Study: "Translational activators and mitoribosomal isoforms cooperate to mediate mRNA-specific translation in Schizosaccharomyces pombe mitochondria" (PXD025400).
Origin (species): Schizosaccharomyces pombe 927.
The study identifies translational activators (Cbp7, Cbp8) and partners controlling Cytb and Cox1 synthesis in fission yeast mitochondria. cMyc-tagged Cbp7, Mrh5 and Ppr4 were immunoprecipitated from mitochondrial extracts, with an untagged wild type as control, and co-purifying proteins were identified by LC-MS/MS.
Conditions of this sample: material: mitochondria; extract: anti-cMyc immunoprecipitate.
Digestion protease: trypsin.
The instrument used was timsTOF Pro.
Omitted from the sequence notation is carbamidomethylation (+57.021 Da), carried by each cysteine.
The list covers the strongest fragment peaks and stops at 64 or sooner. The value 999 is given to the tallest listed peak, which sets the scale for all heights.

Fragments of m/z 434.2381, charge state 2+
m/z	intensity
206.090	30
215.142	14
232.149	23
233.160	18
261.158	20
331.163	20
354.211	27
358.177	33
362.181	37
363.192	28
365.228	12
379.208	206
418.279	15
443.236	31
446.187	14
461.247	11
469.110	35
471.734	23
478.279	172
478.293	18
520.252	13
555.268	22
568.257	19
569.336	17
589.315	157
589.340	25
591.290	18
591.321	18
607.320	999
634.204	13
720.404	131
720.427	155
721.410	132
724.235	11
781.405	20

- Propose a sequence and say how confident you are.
  FIEVFGR, probability 98%

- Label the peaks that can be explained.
  379.208 is y3, 478.279 is y4, 607.320 is y5, 720.404 is y6, 261.158 is b2, 362.181 is y3-NH3, 461.247 is y4-NH3